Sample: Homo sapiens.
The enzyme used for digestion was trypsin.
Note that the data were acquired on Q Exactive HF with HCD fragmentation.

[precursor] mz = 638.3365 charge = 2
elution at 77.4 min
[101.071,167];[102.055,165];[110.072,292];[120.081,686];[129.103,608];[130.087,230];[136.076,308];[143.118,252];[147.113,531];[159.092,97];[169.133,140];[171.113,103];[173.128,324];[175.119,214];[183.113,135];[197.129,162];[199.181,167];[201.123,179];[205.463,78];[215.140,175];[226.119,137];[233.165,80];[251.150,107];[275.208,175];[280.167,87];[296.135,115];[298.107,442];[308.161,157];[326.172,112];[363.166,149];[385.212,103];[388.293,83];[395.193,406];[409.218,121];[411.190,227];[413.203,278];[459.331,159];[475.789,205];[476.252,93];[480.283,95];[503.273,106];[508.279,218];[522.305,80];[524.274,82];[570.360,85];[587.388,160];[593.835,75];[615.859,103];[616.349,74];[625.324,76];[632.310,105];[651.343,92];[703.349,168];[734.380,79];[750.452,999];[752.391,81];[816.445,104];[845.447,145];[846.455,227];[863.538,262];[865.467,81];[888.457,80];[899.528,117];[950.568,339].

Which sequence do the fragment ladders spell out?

A precursor at m/z 638.3365 with charge 2+ means a neutral mass of 1274.658 Da.

For the y series, read from the C-terminus and start from water plus a proton (19.018):
y1 147.113: +128.095 = K
y2 298.107: +150.994 = C(+47.98)
y3 411.190: +113.083 = L/I
y4 524.274: +113.084 = L/I
y5 625.324: +101.050 = T
Beyond the last y ion, up to the whole peptide (MH+): 650.34 = a gap, not read here

b series, N-terminal residue first, counted from a proton (1.007):
b ion 296.135: +295.128 = a gap, not read here
b ion 409.218: +113.083 = L/I
b ion 522.305: +113.087 = L/I
b ion 651.343: +129.038 = E
b ion 752.391: +101.048 = T
b ion 865.467: +113.076 = L/I
The whole peptide (MH+ - H2O) lies 392.19 above the last b ion, matching a gap, not read here

Combined: {295.128}LLETLLC[+47.9847]K. These steps give only the mass of each gap. Read L as L or I.

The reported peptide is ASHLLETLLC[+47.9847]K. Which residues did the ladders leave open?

295.128: ASH, 295.128 by calculation
Whole peptide: calculated 1274.654 Da, measured 1274.658.

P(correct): 90%
Peak annotations:
- y1, 147.11
- y2, 298.11
- y3, 411.19
- y4, 524.27
- y5, 625.32
- b3, 296.14
- b4, 409.22
- b5, 522.31
- b6, 651.34
- b6++, 326.17
- b7, 752.39
- b8, 865.47
- y1-H2O, 129.10
- y1-NH3, 130.09
- b7-H2O, 734.38
- Imm-E, 102.06
- Imm-H, 110.07